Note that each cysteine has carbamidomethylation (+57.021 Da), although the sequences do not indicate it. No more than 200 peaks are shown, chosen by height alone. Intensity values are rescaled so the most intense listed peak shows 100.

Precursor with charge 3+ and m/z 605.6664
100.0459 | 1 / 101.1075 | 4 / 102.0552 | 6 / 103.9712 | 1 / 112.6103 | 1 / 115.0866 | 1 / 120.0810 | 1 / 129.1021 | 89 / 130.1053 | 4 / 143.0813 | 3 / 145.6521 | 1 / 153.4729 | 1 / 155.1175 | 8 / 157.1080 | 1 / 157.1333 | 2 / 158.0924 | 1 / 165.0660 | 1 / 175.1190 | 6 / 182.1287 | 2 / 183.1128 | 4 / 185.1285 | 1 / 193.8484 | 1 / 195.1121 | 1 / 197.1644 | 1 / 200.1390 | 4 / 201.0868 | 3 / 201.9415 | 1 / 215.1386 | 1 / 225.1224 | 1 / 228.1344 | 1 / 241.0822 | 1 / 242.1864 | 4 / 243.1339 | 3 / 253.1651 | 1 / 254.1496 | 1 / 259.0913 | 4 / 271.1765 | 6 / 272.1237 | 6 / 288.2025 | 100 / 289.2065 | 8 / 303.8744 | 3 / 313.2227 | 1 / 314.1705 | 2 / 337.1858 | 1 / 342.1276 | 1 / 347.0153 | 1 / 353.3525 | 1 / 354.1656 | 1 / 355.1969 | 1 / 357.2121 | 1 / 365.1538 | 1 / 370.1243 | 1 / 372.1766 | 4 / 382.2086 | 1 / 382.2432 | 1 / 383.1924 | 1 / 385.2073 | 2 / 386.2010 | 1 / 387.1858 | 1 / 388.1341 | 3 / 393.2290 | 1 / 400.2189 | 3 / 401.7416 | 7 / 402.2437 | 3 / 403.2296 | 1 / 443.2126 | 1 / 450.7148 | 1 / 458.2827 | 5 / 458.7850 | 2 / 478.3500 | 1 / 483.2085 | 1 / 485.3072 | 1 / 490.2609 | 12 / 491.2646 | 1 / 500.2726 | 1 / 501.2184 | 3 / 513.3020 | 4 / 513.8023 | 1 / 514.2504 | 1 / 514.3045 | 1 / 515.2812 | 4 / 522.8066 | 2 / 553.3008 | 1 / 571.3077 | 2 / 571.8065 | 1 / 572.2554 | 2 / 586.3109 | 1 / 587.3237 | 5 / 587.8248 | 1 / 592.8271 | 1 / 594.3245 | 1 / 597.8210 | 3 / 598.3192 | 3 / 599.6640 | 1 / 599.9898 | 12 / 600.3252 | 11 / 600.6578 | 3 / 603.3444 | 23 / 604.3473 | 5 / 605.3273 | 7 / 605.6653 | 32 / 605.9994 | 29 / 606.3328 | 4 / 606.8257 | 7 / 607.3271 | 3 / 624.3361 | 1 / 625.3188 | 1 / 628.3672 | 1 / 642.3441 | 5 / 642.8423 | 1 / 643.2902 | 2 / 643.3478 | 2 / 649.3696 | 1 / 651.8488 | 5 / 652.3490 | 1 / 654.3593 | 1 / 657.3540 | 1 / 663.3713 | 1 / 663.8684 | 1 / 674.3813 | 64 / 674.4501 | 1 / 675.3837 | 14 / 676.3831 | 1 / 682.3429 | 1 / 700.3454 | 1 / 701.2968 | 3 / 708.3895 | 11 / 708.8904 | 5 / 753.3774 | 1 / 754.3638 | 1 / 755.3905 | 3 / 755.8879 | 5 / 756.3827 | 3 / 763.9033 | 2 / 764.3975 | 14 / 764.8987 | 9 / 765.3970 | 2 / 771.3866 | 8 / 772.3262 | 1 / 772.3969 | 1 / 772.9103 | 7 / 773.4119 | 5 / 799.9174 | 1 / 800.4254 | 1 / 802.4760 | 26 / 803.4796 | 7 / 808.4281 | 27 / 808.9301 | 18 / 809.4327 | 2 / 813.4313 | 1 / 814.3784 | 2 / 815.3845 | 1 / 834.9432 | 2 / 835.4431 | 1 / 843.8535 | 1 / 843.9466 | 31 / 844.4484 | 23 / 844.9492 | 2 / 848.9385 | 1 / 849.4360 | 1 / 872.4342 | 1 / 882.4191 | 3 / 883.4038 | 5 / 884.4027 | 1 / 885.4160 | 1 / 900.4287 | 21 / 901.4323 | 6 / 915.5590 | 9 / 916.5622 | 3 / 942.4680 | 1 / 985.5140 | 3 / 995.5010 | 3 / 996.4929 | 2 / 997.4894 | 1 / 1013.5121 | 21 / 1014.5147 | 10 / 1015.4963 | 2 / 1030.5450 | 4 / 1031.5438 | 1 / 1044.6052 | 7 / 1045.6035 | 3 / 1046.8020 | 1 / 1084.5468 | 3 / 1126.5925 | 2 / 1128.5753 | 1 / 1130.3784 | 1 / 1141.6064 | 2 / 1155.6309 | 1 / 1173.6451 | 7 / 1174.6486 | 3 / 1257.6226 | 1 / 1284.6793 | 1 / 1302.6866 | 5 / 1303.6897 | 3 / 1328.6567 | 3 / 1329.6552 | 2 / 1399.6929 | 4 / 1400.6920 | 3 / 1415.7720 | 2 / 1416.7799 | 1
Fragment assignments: 101.1075 -> a1+, 102.0552 -> imm(E), 115.0866 -> int. AA-CO, 143.0813 -> int. AA, 157.1080 -> y1-H2O+, 157.1333 -> int. AL-CO, 158.0924 -> y1-NH3+, 175.1190 -> y1+, 182.1287 -> b2-H2O+, 183.1128 -> b2-NH3+, 185.1285 -> int. AL, 200.1390 -> b2+, 201.0868 -> int. AE, 215.1386 -> int. EL-CO, 225.1224 -> int. EL-H2O, 241.0822 -> int. EE-H2O, 242.1864 -> int. LK, 243.1339 -> int. EL, 253.1651 -> b3-H2O+, 254.1496 -> b3-NH3+, 259.0913 -> int. EE, 271.1765 -> b3+, 272.1237 -> int. AAE, 288.2025 -> y2+, 289.2065 -> y2+ isotope, 313.2227 -> int. LKA, 314.1705 -> int. AEL, 354.1656 -> int. ELE-H2O, 370.1243 -> int. EEE-H2O, 372.1766 -> int. ELE, 382.2086 -> b4-H2O+, 383.1924 -> b4-NH3+, 385.2073 -> int. AAEL, 386.2010 -> b7++, 387.1858 -> int. ALSD, 388.1341 -> int. EEE, 393.2290 -> y7-NH3++, 400.2189 -> b4+, 401.7416 -> y7++, 402.2437 -> y7++ isotope, 403.2296 -> y3+, 443.2126 -> int. AELE, 450.7148 -> b8++, 458.2827 -> y8++, 458.7850 -> y8++ isotope, 485.3072 -> a5+, 490.2609 -> y4+, 491.2646 -> y4+ isotope, 500.2726 -> int. EELK, 501.2184 -> int. ELEE, 513.3020 -> b5+, 514.3045 -> b5+ isotope, 522.8066 -> y9++, 571.3077 -> b10++, 571.8065 -> b10++ isotope, 587.3237 -> y10++, 587.8248 -> y10++ isotope, 597.8210 -> b11-H2O++, 598.3192 -> b11-H2O++ isotope, 599.6640 -> precursor-H2O+++, 599.9898 -> precursor-NH3+++, 600.3252 -> precursor-NH3+++ isotope, 600.6578 -> precursor-NH3+++ 2nd isotope, 603.3444 -> y5+, 604.3473 -> y5+ isotope, 605.6653 -> precursor+++, 605.9994 -> precursor+++ isotope, 606.3328 -> precursor+++ 2nd isotope, 624.3361 -> b6-H2O+, 625.3188 -> b6-NH3+, 642.3441 -> b6+, 643.3478 -> b6+ isotope, 651.8488 -> y11++, 652.3490 -> y11++ isotope, 654.3593 -> b12-H2O++, 657.3540 -> y6-NH3+, 663.3713 -> b12++, 663.8684 -> b12++ isotope, 674.3813 -> y6+, 675.3837 -> y6+ isotope, 676.3831 -> y6+ 2nd isotope, 708.3895 -> y12++, 708.8904 -> y12++ isotope, 753.3774 -> b7-H2O+, 754.3638 -> b7-NH3+, 755.3905 -> b14-H2O++, 755.8879 -> b14-NH3++, 756.3827 -> b14-NH3++ isotope, 763.9033 -> y13-H2O++, 764.3975 -> b14++, 764.8987 -> b14++ isotope, 765.3970 -> b14++ 2nd isotope, 771.3866 -> b7+, 772.3969 -> b7+ isotope, 772.9103 -> y13++, 773.4119 -> y13++ isotope, 799.9174 -> y14-NH3++, 800.4254 -> y14-NH3++ isotope, 802.4760 -> y7+, 803.4796 -> y7+ isotope, 808.4281 -> y14++, 808.9301 -> y14++ isotope, 809.4327 -> y14++ 2nd isotope, 834.9432 -> y15-H2O++, 835.4431 -> y15-H2O++ isotope, 843.9466 -> y15++, 844.4484 -> y15++ isotope, 844.9492 -> y15++ 2nd isotope, 872.4342 -> a8+, 882.4191 -> b8-H2O+, 883.4038 -> b8-NH3+, 884.4027 -> b8-NH3+ isotope, 900.4287 -> b8+, 901.4323 -> b8+ isotope, 915.5590 -> y8+, 916.5622 -> y8+ isotope, 985.5140 -> a9+, 995.5010 -> b9-H2O+, 1013.5121 -> b9+, 1014.5147 -> b9+ isotope, 1044.6052 -> y9+, 1045.6035 -> y9+ isotope, 1141.6064 -> b10+, 1155.6309 -> y10-H2O+, 1173.6451 -> y10+, 1174.6486 -> y10+ isotope, 1284.6793 -> y11-H2O+, 1302.6866 -> y11+, 1303.6897 -> y11+ isotope, 1415.7720 -> y12+, 1416.7799 -> y12+ isotope
Suggested sequence: KAAELEEELKALSDLR
Assignment confidence: 99%
Mods: none | Theoretical neutral mass: 1813.9785 Da | Precursor error: -0.6 ppm | Observed mass: 1813.977 Da | Residues the ladder does not order: none

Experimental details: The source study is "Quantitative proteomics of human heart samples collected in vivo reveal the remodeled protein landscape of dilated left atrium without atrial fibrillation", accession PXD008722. The biological material was derived from Homo sapiens. Experimental condition: material: right atrium biopsy; clinical group: mitral valve regurgitation; fraction: 9. Enzyme used for proteolysis: trypsin. Mass spectrometer Q Exactive, fragmentation HCD.